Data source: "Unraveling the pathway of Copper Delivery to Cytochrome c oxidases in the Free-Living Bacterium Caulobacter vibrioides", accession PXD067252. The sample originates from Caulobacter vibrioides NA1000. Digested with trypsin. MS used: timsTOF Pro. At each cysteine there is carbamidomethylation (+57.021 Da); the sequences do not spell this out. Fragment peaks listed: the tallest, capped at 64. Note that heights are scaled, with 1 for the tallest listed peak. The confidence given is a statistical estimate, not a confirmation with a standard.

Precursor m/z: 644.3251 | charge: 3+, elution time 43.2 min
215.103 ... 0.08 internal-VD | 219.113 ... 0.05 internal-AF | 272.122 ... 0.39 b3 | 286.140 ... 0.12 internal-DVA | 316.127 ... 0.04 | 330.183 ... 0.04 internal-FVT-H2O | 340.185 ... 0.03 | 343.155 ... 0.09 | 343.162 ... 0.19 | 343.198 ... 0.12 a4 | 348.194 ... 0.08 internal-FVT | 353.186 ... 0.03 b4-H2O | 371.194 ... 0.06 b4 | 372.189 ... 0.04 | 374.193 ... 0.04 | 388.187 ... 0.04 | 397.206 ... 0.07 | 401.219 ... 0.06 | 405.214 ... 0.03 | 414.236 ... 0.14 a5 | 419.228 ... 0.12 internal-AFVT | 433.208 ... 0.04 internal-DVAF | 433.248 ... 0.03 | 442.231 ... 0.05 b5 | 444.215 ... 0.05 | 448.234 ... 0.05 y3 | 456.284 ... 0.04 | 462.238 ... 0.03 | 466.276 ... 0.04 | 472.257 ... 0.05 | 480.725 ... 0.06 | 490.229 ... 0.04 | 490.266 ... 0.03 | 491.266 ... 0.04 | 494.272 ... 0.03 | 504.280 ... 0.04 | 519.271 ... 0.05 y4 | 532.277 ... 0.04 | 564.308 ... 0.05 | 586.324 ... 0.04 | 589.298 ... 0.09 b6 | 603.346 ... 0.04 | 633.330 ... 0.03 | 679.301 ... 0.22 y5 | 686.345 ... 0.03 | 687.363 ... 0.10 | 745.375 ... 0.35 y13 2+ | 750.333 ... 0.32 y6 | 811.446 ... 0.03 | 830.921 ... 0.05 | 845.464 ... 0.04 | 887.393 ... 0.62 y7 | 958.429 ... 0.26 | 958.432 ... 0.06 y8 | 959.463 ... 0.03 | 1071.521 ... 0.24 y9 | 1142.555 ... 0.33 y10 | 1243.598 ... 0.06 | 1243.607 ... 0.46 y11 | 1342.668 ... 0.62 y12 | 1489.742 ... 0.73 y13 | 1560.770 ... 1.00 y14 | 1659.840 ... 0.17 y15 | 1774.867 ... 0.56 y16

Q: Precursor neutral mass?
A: With 1.00728 as the proton mass, (m/z − 1.00728) × 3 = 1929.953 Da.

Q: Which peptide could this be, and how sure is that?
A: {"GVDVAFVTALAHACALCR": "confident"}

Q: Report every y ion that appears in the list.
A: y3, y4, y5, y6, y7, y8, y9, y10, y11, y12, y13, y14, y15 and y16.

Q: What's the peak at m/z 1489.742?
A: The ion y13 gives the peak at m/z 1489.742; it corresponds to the last 13 residues (FVTALAHACALCR), charge 1+.

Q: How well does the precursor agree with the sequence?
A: -1.0 ppm, based on a calculated m/z of 644.3257.

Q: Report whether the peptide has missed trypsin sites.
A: It has none.